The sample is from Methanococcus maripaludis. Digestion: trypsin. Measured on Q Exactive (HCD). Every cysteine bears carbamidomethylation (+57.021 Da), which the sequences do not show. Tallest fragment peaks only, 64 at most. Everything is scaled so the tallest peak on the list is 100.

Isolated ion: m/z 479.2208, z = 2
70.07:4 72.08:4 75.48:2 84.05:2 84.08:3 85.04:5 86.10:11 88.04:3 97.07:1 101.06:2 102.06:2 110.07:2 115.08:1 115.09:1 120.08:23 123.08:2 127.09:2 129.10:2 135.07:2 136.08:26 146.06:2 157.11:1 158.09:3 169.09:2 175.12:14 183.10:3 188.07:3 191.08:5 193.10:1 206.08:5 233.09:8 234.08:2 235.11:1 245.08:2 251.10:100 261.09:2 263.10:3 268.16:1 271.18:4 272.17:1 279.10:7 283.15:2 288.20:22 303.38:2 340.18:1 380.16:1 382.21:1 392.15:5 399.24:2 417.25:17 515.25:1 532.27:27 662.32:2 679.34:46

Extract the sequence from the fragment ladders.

Neutral precursor mass: 956.427 Da, from m/z 479.2208 at charge 2+.

For the y series, read from the C-terminus and start from water plus a proton (19.018):
y1 175.12: +156.10 = R
y2 288.20: +113.08 = L/I
y3 417.25: +129.05 = E
y4 532.27: +115.02 = D
y5 679.34: +147.07 = F
Taking the last y ion from MH+ leaves 278.09 = a gap that fits D + Y, or F + M, or M + M(+15.99) (order open)

The steps fix [gap 278.09]FDELR, where a mass stands for residues that they leave open. L is written for L/I.

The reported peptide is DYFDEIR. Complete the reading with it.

DY accounts for the 278.09 gap (calc. 278.090).
Total: 956.424 Da calculated, 956.427 Da from the precursor.

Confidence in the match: 99%
Fragment matches: 251.10 a2, 679.34 y5, 532.27 y4, 136.08 Imm-Y, 120.08 Imm-F, 288.20 y2, 417.25 y3, 175.12 y1, 86.10 Imm-L/I, 279.10 b2, 392.15 internal-FDE, 271.18 y2-NH3, 88.04 a1, 263.10 internal-FD, 158.09 y1-NH3, 245.08 internal-DE, 261.09 b2-H2O, 102.06 Imm-E, 399.24 y3-H2O, 662.32 y5-NH3, 84.05 Imm-E-H2O, 235.11 internal-FD-CO, 515.25 y4-NH3, 340.18 y5++, 157.11 y1-H2O